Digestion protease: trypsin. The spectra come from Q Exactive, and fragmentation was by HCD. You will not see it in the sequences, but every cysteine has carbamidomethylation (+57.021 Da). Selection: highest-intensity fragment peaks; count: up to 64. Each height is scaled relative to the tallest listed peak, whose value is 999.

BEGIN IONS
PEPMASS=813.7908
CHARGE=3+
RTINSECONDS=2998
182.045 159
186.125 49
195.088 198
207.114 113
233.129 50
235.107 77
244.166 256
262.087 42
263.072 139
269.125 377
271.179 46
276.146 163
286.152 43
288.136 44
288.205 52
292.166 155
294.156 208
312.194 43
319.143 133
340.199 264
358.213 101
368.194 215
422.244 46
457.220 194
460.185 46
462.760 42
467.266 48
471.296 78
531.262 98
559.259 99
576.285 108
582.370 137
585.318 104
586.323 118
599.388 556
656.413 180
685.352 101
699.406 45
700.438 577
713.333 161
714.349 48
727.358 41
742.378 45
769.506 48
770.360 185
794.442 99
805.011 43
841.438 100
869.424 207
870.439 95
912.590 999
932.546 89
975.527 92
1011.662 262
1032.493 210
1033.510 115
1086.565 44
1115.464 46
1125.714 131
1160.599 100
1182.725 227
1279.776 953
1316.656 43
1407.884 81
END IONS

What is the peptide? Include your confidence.
  ASFGNVHGVYKPGNVVLTPTILR: 0.99

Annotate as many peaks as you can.
y2: 288.21
y5: 599.39
y6: 700.44
y8: 912.59
y9: 1011.66
y10: 1125.71
y11: 1182.73
y12: 1279.78
y13: 1407.88
y17 2+: 932.55
b6: 576.29
b7: 713.33
b8: 770.36
b9: 869.42
b10: 1032.49
b11: 1160.60
y2-NH3: 271.18
y5-NH3: 582.37
b3-H2O: 288.14
b5-NH3: 460.19
b6-NH3: 559.26
a9: 841.44
internal HG: 195.09
internal SF-CO: 207.11
internal SF: 235.11
internal PGN: 269.13
internal YK: 292.17
internal VHG: 294.16
internal LTP: 312.19
internal FGN: 319.14
internal PGNV: 368.19
internal HGVY: 457.22
internal PGNVV: 467.27

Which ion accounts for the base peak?
Peak at m/z 912.590, assigned y8: the last 8 residues (VLTPTILR), charge 1+.

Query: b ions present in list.
b6, b7, b8, b9, b10 and b11.

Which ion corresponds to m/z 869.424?
m/z 869.424 represents b9, namely the first 9 residues (ASFGNVHGV), charge 1+.

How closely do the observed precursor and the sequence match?
Using the theoretical m/z of 813.7884, one obtains an error of +2.9 ppm.